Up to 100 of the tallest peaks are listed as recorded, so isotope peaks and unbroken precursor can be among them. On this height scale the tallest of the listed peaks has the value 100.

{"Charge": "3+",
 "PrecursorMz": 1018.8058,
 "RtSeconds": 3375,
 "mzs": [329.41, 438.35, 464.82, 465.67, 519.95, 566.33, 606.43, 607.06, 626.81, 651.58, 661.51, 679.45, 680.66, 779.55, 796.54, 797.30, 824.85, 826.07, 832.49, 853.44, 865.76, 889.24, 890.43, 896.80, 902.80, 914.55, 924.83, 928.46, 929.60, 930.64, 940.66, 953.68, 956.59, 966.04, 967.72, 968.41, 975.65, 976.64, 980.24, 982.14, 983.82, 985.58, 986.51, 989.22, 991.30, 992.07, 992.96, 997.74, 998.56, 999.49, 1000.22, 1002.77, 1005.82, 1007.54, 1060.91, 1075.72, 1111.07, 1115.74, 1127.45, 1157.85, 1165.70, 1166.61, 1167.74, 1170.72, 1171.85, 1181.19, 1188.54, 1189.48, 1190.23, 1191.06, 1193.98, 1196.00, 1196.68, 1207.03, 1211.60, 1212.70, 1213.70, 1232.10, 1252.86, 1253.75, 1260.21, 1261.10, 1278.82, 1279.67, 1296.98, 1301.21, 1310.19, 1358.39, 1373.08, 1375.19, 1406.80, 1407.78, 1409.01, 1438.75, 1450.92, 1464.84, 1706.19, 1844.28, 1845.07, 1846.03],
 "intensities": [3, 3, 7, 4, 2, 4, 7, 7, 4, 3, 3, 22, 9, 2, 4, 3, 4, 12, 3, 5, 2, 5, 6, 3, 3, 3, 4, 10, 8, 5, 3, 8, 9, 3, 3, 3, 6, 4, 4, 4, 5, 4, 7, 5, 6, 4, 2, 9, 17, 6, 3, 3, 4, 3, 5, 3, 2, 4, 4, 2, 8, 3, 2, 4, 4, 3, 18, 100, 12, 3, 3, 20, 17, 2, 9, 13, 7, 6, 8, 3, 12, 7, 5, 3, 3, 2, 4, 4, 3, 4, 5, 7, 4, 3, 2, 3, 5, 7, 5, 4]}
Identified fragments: no ion series assigned
Peptide matches: no peptide assigned
Precursor neutral mass: 3053.396 Da

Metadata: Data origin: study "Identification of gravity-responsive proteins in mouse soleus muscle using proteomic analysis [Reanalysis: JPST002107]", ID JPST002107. The sample was taken from Mus musculus. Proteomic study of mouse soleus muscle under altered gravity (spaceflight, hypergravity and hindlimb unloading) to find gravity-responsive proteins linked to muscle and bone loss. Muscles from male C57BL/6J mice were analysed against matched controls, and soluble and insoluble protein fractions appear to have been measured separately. Enzyme: trypsin. MS used: LTQ Orbitrap Elite. Low-resolution MS/MS; allow 0.5 m/z on fragment masses.